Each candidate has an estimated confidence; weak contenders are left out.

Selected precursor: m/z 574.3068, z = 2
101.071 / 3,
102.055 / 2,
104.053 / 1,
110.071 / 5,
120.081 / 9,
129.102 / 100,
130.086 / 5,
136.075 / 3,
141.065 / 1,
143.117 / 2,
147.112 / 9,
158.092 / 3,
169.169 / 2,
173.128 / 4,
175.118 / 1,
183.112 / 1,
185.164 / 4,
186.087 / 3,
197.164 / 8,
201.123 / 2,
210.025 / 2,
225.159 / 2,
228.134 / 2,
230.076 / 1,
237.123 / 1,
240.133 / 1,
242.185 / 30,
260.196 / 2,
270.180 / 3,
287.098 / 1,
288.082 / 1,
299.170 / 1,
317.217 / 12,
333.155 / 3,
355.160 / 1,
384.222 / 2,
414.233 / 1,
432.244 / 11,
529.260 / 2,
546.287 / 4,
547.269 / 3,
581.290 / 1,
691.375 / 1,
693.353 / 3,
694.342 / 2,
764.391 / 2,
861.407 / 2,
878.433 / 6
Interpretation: (+57.02)-VINAFNDGLK (75%) / something unlisted (25%)
Measured neutral mass: 1146.599 Da
Annotation:
120.081 → imm. F
129.102 → a1
130.086 → y1-NH3
147.112 → y1
158.092 → int. NA-CO
186.087 → int. NA
228.134 → int. IN
230.076 → int. ND
242.185 → a2
260.196 → y2
270.180 → b2
287.098 → int. NDG
299.170 → int. INA
317.217 → y3
333.155 → int. NAF
384.222 → b3
414.233 → y4-H2O
432.244 → y4
529.260 → y5-NH3
546.287 → y5
693.353 → y6
764.391 → y7
861.407 → y8-NH3
878.433 → y8

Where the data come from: Sample origin: Rattus norvegicus. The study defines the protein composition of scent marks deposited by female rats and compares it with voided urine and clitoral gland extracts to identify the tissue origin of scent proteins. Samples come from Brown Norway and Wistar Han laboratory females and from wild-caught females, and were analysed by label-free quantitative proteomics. Experimental condition: method: nanoLC-MS/MS, data-dependent acquisition, label-free. Proteins were digested with trypsin.